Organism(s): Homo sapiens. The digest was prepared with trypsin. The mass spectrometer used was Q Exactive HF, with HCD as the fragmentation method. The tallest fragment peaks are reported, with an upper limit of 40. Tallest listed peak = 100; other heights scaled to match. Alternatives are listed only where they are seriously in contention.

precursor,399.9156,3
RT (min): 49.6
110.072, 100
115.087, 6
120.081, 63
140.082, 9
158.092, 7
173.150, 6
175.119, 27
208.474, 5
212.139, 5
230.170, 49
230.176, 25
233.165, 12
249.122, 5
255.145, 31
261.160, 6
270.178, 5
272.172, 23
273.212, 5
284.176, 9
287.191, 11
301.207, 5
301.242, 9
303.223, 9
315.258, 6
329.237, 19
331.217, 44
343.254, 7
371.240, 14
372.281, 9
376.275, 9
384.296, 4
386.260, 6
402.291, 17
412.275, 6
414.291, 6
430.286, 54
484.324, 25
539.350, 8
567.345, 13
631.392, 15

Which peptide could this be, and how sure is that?
(tmt)-TVHFIVPR
Assignment confidence: confident

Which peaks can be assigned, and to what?
mz,ion
110.072,H immonium
120.081,F immonium
158.092,y1-NH3
175.119,y1
230.170,whole tag
233.165,FI-CO internal
255.145,y2-NH3
261.160,FI internal
272.172,y2
284.176,b3++
303.223,a1
331.217,b1
371.240,y3
402.291,a2
412.275,b2-H2O
430.286,b2
484.324,y4
539.350,a3
567.345,b3
631.392,y5

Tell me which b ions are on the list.
b1, b2 and b3.

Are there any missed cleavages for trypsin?
None.

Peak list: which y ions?
y1, y2, y3, y4 and y5.

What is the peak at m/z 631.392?
m/z 631.392 corresponds to y5, i.e. the last 5 residues (FIVPR), charge 1+.